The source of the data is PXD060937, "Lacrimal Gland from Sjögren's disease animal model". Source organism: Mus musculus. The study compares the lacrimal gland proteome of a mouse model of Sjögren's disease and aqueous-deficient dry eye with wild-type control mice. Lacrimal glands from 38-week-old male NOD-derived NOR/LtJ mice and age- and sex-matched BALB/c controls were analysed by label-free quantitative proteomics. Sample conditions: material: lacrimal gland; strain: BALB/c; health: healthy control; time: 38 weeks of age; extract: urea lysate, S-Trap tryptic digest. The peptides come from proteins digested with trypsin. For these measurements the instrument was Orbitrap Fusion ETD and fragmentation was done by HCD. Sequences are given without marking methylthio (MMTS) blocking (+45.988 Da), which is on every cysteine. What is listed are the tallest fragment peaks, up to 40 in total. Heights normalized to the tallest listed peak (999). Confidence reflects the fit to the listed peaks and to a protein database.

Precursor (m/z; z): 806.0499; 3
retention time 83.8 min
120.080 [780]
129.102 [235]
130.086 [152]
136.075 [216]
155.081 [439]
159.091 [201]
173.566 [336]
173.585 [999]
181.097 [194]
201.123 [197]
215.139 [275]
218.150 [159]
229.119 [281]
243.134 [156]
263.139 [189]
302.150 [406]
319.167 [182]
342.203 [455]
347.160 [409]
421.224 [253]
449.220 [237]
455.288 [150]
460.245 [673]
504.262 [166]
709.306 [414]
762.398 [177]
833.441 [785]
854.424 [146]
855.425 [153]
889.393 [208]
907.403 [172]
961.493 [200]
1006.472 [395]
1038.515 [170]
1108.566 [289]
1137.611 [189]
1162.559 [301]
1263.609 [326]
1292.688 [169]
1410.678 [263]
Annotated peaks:
* 120.080 = imm(F)
* 129.102 = y1-18
* 130.086 = y1-17
* 136.075 = imm(Y)
* 155.081 = b2
* 201.123 = y2-17
* 218.150 = y2
* 229.119 = int. VE
* 302.150 = b3
* 421.224 = a4
* 449.220 = b4
* 709.306 = b6
* 762.398 = y6
* 854.424 = y15(2+)
* 889.393 = b8-18
* 907.403 = b8
* 1006.472 = b9
* 1162.559 = y10
* 1263.609 = y11
* 1410.678 = b13
Putative peptide: PGFFMEPTVFTGVEDHMYLAK
Match confidence: secure
Next best: none in contention
Modifications: none
Molecular formula: C113H162N24O31S2
Theoretical neutral mass: 2415.1279 Da
Share of listed intensity explained: 48%
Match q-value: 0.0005
Organism: Mus musculus
Stretches of unproven order: P1-G2, M5-E6, P7-T8, G12-V13, E14-D15, H16-L19, A20-K21